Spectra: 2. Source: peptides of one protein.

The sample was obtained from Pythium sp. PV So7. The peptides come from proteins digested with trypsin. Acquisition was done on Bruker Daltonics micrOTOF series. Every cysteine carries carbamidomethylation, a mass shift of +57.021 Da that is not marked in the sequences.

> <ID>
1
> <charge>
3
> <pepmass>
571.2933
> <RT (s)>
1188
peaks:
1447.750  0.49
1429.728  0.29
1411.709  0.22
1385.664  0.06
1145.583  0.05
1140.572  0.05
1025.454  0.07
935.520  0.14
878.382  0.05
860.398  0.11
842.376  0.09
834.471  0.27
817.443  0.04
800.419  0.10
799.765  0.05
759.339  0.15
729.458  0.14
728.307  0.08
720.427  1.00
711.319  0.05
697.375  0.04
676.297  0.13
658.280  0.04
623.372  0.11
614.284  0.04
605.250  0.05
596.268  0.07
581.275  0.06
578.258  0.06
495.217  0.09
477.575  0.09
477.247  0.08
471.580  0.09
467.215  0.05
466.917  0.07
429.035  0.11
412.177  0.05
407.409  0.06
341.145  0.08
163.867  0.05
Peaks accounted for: 341.145 [internal PQD] | 605.250 [b5] | 623.372 [y5] | 658.280 [b6-H2O] | 676.297 [b6] | 720.427 [y6] | 759.339 [b7-H2O] | 817.443 [y7-NH3] | 834.471 [y7] | 878.382 [b8] | 935.520 [y8] | 1385.664 [b13-NH3] | 1429.728 [y13-H2O] | 1447.750 [y13]
Best match: YTPQDATTNPSLLYK
Confidence in the match: 99%
Other possibilities: none

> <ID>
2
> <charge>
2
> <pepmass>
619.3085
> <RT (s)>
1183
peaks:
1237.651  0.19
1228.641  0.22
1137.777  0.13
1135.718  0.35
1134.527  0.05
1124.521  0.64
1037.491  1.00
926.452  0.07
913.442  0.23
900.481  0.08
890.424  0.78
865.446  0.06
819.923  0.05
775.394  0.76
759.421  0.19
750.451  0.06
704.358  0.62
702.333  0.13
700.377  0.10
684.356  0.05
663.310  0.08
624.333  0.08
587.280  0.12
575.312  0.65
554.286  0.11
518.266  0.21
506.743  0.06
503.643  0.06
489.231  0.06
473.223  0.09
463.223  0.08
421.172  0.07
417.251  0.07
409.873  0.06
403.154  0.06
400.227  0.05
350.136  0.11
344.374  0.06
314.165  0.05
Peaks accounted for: 350.136 [internal SFD] | 417.251 [y3] | 421.172 [internal SFDA] | 463.223 [b4] | 575.312 [y5] | 704.358 [y6] | 775.394 [y7] | 890.424 [y8] | 1037.491 [y9] | 1124.521 [y10]
Best match: LSFDAEGTIER
Confidence in the match: 99%
Other possibilities: none

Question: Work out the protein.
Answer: Transaldolase (P43SY_006196, A0AAD5LJ04, Pythium insidiosum).

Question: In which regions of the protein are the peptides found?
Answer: YTPQDATTNPSLLYK (37-51), LSFDAEGTIER (113-123).

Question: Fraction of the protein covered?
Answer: Residue count: 26 covered of 334 total (8%).